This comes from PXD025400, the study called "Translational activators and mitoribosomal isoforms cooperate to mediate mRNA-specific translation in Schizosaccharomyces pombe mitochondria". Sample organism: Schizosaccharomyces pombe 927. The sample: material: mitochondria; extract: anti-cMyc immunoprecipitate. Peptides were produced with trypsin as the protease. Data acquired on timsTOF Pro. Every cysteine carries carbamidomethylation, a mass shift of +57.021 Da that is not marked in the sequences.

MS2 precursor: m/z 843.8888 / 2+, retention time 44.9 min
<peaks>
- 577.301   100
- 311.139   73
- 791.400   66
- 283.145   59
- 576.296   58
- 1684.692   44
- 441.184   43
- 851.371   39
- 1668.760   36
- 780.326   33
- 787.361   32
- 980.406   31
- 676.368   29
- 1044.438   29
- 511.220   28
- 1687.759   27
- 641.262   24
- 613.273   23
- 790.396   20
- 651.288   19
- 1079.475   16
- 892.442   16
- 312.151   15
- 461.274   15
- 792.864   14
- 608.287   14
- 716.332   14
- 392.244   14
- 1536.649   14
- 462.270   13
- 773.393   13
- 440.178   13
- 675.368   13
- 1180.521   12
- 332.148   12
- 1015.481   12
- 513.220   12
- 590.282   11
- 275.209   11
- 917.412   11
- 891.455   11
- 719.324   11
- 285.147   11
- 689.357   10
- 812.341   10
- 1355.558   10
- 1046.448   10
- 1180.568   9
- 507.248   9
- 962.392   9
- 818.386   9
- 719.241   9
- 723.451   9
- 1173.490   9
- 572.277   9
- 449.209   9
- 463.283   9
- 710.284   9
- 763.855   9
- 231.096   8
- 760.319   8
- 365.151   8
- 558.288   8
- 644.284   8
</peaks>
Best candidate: LYTETVEAEQM[Oxidation]SNR, probability 90%
Mods: oxidation on M11
Precursor mass error: +3.8 ppm
Organism: Schizosaccharomyces pombe
Ion assignments:
507.248,b4
590.282,b5-H2O
608.287,b5
651.288,y5
689.357,b6-H2O
716.332,y6-CH4SO
780.326,y6
818.386,b7-H2O
851.371,y7
962.392,y8-H2O
980.406,y8
1015.481,y9-CH4SO
1079.475,y9
1180.521,y10